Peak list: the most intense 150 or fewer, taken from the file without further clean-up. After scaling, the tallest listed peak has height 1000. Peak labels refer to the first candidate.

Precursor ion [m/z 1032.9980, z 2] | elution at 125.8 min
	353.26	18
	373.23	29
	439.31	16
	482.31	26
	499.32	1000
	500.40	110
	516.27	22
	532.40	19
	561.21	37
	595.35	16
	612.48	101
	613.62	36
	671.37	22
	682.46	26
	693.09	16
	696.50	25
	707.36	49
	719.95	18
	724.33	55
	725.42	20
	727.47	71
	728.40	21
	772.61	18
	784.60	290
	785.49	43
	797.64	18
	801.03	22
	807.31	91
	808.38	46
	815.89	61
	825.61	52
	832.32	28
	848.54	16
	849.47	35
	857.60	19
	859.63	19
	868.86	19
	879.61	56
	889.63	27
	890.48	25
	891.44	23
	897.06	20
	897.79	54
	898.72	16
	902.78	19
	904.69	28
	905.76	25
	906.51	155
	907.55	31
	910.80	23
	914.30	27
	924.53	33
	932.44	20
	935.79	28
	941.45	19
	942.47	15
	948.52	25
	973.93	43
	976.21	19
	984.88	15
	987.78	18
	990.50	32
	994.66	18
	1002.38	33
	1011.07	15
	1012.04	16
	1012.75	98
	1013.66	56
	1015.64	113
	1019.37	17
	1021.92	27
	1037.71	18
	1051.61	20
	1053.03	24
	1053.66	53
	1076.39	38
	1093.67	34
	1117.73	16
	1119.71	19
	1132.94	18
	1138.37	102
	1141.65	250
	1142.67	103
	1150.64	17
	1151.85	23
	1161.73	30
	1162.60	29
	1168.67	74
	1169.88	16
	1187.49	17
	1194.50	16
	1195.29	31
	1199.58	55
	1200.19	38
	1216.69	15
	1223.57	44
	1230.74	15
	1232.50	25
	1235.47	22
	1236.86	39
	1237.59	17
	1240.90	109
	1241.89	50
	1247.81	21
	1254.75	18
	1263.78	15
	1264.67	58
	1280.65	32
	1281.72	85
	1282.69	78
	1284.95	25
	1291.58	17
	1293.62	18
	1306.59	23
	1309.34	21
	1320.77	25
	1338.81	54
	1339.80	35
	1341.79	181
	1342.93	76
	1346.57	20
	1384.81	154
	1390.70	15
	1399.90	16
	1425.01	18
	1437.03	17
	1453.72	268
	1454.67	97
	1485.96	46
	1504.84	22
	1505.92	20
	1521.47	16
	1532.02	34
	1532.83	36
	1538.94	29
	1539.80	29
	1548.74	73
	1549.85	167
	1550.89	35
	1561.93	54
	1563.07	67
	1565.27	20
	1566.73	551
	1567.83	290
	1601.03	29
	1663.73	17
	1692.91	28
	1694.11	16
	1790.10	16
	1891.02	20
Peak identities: 373.23 b(3), 482.31 y(4)-17, 499.32 y(4), 500.40 y(4) iso1, 561.21 b(5), 612.48 y(5), 613.62 y(5) iso1, 696.50 a(6), 724.33 b(6), 725.42 b(6) iso1, 727.47 y(6), 728.40 y(6) iso1, 784.60 y(7), 785.49 y(7) iso1, 807.31 b(7)-18, 808.38 b(7)-18 iso1, 825.61 b(7), 879.61 y(8)-18, 897.79 y(8), 898.72 y(8) iso1, 906.51 b(8)-18, 907.55 b(8)-18 iso1, 924.53 b(8), 1012.75 y(9), 1013.66 y(9) iso1, 1053.66 b(9), 1141.65 y(10), 1142.67 y(10) iso1, 1168.67 b(10), 1240.90 y(11), 1241.89 y(11) iso1, 1281.72 b(11), 1282.69 b(11) iso1, 1320.77 b(12)-18, 1338.81 b(12), 1339.80 b(12) iso1, 1341.79 y(12), 1342.93 y(12) iso1, 1453.72 b(13), 1454.67 b(13) iso1, 1504.84 y(13), 1505.92 y(13) iso1, 1548.74 b(14)-18, 1561.93 y(14), 1566.73 b(14), 1567.83 b(14) iso1, 1692.91 y(15), 1694.11 y(15) iso1, 1891.02 b(17)
Candidate peptides:
* [Carbamidomethyl]-LSDMGYTVEDLGDIPINR: 70%
* something unlisted: 30%
Precursor neutral mass: 2063.981 Da

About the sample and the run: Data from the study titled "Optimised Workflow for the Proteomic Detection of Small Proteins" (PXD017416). The biological source of the sample is Bacillus subtilis subsp. subtilis str. 168. Recorded for this sample: strain: 168 trp+; material: cells; extract: trypsin digest; method: LTQ Orbitrap Elite, CID. The digest was prepared with trypsin. How were the ions fragmented? By CID. Fragment m/z values are accurate only to about 0.5.